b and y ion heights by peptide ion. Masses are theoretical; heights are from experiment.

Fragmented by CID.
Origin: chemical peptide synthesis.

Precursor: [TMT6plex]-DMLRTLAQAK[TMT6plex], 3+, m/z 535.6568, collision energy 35
188.642	2	y1^2+
345.197	38	b1
373.215	35	b4^2+
376.276	47	y1
423.739	11	b5^2+
447.313	75	y2
476.238	16	b2
480.281	12	b6^2+
508.824	5	y7^2+
515.799	6	b7^2+
565.366	8	y8^2+
575.371	49	y3
579.829	34	b8^2+
589.322	19	b3
615.347	20	b9^2+
630.887	100	y9^2+
646.409	47	y4
745.423	2	b4
759.493	16	y5
860.540	18	y6
959.555	2	b6
1030.592	3	b7
1158.650	2	b8
1229.687	2	b9

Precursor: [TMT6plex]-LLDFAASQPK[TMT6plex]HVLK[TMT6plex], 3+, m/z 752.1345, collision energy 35
343.254	17	b1
376.276	22	y1
456.338	11	b2
489.360	19	y2
541.876	2	y5^2+
571.365	63	b3
588.428	14	y3
590.403	74	y6^2+
654.432	4	y7^2+
697.948	49	y8^2+
718.434	15	b4
725.487	18	y4
733.466	32	y9^2+
765.458	16	b10^2+
768.985	13	y10^2+
789.471	11	b5
833.988	31	b11^2+
842.519	100	y11^2+
860.508	9	b6
883.522	23	b12^2+
900.033	26	y12^2+
940.064	21	b13^2+
947.540	9	b7
956.575	30	y13^2+
1075.599	8	b8
1082.745	2	y5
1179.798	14	y6
1394.888	1	y8
1529.909	2	b10

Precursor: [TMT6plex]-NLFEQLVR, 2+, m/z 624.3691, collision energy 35
175.119	3	y1
258.169	4	y4^2+
274.187	4	y2
344.213	42	b1
387.271	6	y3
457.297	49	b2
515.330	100	y4
604.366	49	b3
644.373	15	y5
733.408	100	b4
791.441	47	y6
861.467	81	b5
904.525	37	y7
974.551	70	b6
1073.619	60	b7

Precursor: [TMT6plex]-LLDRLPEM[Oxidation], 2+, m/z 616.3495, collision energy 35
343.254	20	b1
364.237	20	b4^2+
392.149	40	y3
533.827	60	b7^2+
571.365	100	b3
661.334	60	y5
889.445	20	y7

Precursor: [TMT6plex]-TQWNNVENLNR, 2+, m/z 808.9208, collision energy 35
289.162	3	y2
331.218	21	b1
402.246	6	y3
459.276	41	b2
486.746	11	y8^2+
516.289	83	y4
643.815	1	y10^2+
645.356	49	b3
744.400	20	y6
759.399	31	b4
858.443	26	y7
873.442	52	b5
972.510	100	b6
1101.553	91	b7
1158.565	53	y9
1215.596	26	b8
1286.624	34	y10
1328.680	15	b9
1442.723	26	b10

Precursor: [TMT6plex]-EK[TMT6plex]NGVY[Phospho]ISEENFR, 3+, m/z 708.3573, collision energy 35
322.187	11	y2
347.661	1	y5^2+
358.739	25	b2^2+
359.213	34	b1
391.177	2	y6^2+
415.760	66	b3^2+
436.230	63	y3
444.271	98	b4^2+
447.719	6	y7^2+
493.805	100	b5^2+
565.273	67	y4
569.234	9	y8^2+
615.320	83	b6^2+
618.768	11	y9^2+
647.279	11	y10^2+
671.862	70	b7^2+
694.315	65	y5
715.378	8	b8^2+
716.471	10	b2
779.900	74	b9^2+
781.348	69	y6
830.514	20	b3
844.421	93	b10^2+
882.930	38	y12^2+
887.535	16	b4
894.432	41	y7
901.442	81	b11^2+
974.977	97	b12^2+
986.604	12	b5
1137.461	45	y8
1229.633	1	b6
1236.530	14	y9
1293.551	30	y10
1342.717	2	b7
1407.594	7	y11

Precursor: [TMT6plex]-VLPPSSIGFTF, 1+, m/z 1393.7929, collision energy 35
442.323	7	b2
539.375	2	b3
723.460	3	b5
810.492	9	b6
855.425	3	y8
923.576	14	b7
952.477	100	y9
980.598	7	b8
1065.562	18	y10
1127.666	19	b9
1228.714	50	b10

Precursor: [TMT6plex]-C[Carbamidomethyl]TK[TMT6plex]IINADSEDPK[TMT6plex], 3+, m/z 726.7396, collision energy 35
376.276	5	y1
390.201	2	b1
424.757	7	b3^2+
473.328	93	y2
481.299	12	b4^2+
537.841	9	b5^2+
588.355	3	y3
594.862	11	b6^2+
630.381	9	b7^2+
687.894	38	b8^2+
717.398	2	y4
731.410	2	b9^2+
795.932	12	b10^2+
804.430	13	y5
844.485	12	y11^2+
848.506	1	b3
853.445	100	b11^2+
919.457	3	y6
961.591	2	b4
990.494	2	y7
1074.675	2	b5
1104.537	3	y8
1217.621	2	y9
1705.883	2	b11

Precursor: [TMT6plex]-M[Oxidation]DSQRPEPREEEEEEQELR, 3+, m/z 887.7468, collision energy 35
288.203	8	y2
492.233	6	b2
545.304	8	y4
671.840	2	b9^2+
674.347	4	y5
786.860	100	y12^2+
800.883	3	b11^2+
803.389	3	y6
863.424	3	b5
865.404	4	b12^2+
899.908	6	y14^2+
929.926	3	b13^2+
932.432	3	y7
994.447	3	b14^2+
1058.968	8	b15^2+
1061.475	4	y8
1085.504	24	y17^2+
1089.520	24	b7
1122.997	1	b16^2+
1143.017	1	y18^2+
1187.519	27	b17^2+
1190.517	2	y9
1244.061	4	b18^2+
1319.560	2	y10
1572.714	1	y12

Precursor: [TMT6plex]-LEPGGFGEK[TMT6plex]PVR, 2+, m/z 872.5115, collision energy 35
343.254	18	b1
371.240	5	y3
472.297	54	b2
559.830	1	y8^2+
569.350	2	b3
626.371	2	b4
636.867	49	y10^2+
683.393	4	b5
687.395	6	b9^2+
701.388	6	y11^2+
728.498	39	y4
785.456	11	b11^2+
830.461	4	b6
857.541	1	y5
887.482	2	b7
914.562	7	y6
1016.525	23	b8
1061.630	4	y7
1118.652	5	y8
1175.673	4	y9
1272.726	100	y10
1373.783	5	b9
1401.769	14	y11
1569.904	6	b11

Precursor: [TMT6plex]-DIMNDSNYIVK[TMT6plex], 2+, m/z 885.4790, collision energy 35
345.197	32	b1
376.276	36	y1
433.271	2	y5^2+
458.281	17	b2
475.344	32	y2
476.787	6	y6^2+
588.428	19	y3
589.322	19	b3
703.365	10	b4
751.492	10	y4
818.392	100	b5
865.534	14	y5
905.424	8	b6
952.567	92	y6
1019.467	25	b7
1067.593	13	y7
1181.636	18	y8
1182.530	30	b8
1295.614	31	b9
1312.677	18	y9
1394.682	32	b10
1425.761	10	y10

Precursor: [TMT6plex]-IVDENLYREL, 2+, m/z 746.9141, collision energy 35
343.254	22	b1
417.246	3	y3
442.323	12	b2
557.350	100	b3
580.309	6	y4
616.845	38	b8^2+
681.367	50	b9^2+
686.392	19	b4
693.393	12	y5
800.435	19	b5
807.436	28	y6
913.519	31	b6
936.479	97	y7
1051.505	19	y8
1076.583	12	b7
1150.574	38	y9

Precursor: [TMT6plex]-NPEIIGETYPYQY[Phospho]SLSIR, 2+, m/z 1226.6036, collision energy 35
344.213	8	b1
375.235	3	y3
441.266	3	b2
488.319	3	y4
570.308	53	b3
575.351	6	y5
603.781	1	y9^2+
683.393	58	b4
685.313	4	y10^2+
735.837	1	y11^2+
796.477	65	b5
800.358	3	y12^2+
818.381	9	y6
828.869	13	y13^2+
853.498	19	b6
885.411	4	y14^2+
941.953	4	y15^2+
946.439	6	y7
982.541	41	b7
1006.474	5	y16^2+
1055.001	10	y17^2+
1083.588	43	b8
1109.503	14	y8
1206.555	100	y9
1246.652	27	b9
1343.704	4	b10
1369.619	30	y10
1470.667	38	y11
1506.768	7	b11
1599.709	4	y12
1634.826	5	b12
1656.731	66	y13
1769.815	36	y14
1877.856	3	b13
1882.899	13	y15
1964.888	1	b14

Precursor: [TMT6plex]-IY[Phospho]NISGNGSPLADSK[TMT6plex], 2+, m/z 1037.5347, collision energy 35
343.254	7	b1
376.276	8	y1
463.308	100	y2
578.335	18	y3
586.284	7	b2
631.333	3	y11^2+
649.372	21	y4
700.327	21	b3
744.896	1	y13^2+
762.456	5	y5
813.411	38	b4
859.509	75	y6
866.411	1	y14^2+
900.443	6	b5
946.541	13	y7
957.464	9	b6
1003.562	24	y8
1071.507	25	b7
1117.605	15	y9
1128.529	16	b8
1174.627	24	y10
1215.561	12	b9
1261.659	38	y11
1312.614	3	b10
1374.743	9	y12
1425.698	17	b11
1488.786	5	y13
1496.735	12	b12
1611.762	62	b13
1698.794	2	b14
1731.815	6	y14